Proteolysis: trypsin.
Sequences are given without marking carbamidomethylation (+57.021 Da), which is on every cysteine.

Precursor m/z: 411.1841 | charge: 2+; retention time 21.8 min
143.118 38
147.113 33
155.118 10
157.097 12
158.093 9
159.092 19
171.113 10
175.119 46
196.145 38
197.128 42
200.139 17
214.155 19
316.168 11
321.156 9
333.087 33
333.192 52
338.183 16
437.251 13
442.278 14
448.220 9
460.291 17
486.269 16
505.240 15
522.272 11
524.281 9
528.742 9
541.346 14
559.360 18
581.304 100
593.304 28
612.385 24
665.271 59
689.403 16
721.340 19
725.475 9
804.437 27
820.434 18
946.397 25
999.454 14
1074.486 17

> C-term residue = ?
The residue is lysine (K).

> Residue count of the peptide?
Residue count: 7.

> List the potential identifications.
GVCGDWK
Chance of being right: 99%

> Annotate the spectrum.
ion	m/z
y1	147.113
b2	157.097
immonium W	159.092
y2-NH3	316.168
internal CGD	333.087
y2	333.192
y3	448.220
y4	505.240
y5	665.271

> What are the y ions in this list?
y1, y2, y3, y4 and y5.